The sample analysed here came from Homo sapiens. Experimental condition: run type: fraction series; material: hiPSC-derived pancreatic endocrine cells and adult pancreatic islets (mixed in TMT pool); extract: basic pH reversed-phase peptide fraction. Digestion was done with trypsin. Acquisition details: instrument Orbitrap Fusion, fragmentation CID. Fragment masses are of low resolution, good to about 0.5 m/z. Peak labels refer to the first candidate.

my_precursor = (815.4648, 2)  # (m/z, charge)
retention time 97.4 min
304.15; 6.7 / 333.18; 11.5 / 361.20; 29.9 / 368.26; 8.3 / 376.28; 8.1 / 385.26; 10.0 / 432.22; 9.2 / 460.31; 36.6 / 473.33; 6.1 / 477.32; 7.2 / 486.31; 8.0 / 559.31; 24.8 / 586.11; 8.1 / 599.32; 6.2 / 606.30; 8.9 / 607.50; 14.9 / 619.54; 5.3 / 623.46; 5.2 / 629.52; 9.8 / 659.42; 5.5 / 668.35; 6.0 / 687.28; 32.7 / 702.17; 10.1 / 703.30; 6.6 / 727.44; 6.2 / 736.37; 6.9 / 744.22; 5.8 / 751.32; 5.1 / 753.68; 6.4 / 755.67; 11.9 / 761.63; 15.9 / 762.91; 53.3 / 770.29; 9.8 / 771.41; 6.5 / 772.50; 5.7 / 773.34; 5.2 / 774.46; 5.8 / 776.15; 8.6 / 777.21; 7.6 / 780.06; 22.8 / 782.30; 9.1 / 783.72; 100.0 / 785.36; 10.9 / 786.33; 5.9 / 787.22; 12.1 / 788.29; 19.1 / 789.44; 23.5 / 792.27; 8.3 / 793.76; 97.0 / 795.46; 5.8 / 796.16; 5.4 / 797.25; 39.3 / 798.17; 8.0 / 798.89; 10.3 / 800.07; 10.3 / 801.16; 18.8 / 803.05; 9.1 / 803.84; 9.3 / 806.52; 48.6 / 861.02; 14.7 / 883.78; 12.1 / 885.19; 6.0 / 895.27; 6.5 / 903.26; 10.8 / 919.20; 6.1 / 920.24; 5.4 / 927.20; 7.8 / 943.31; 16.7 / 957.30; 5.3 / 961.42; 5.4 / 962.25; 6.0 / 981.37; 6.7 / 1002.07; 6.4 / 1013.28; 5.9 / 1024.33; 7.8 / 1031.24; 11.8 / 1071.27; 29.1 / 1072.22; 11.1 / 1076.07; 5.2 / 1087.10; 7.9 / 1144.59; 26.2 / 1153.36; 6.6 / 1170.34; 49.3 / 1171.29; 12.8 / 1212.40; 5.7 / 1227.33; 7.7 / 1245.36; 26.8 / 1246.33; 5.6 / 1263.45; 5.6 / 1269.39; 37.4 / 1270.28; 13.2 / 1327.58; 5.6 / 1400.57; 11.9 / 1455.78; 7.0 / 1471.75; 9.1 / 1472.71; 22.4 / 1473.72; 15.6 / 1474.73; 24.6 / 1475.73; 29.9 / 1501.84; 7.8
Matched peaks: 385.26 y3 +PLR | 486.31 y4 +T | 599.32 y5 +L | 727.44 y6 +Q | 943.31 y8 +ES | 1071.27 y9 +Q | 1170.34 y10 +V | 1269.39 y11 +V | 361.20 b1 +[TMT6plex]-M | 460.31 b2 +V | 559.31 b3 +V | 687.28 b4 +Q | 903.26 b6 +ES | 1031.24 b7 +Q | 1144.59 b8 +L | 1245.36 b9 +T | 1455.78 b11 +PL | 797.25 y7-NH3 | 885.19 b6-H2O | 1013.28 b7-H2O | 333.18 a1 | 432.22 a2 | 788.29 a5 | 806.52 precursor-H2O^2 | 798.17 y7-NH3 13C | 1072.22 y9 13C | 1171.29 y10 13C | 1246.33 b9 13C | 1270.28 y11 13C
Best hit: [TMT6plex]-MVVQESQLTPLR
Conf.: high, 99%
Not ruled out: -
Chemical formula: C68[13C]4H125N18[15N]O21S
Precursor error: +1.7 ppm
Matched intensity: 39%
Cleavages seen: 9 of 11
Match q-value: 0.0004
From protein: FRAS1-related extracellular matrix protein 2 (FREM2, Q5SZK8)
Taxon: Homo sapiens
Order not fixed by the main ion series: E5-S6, P10-L11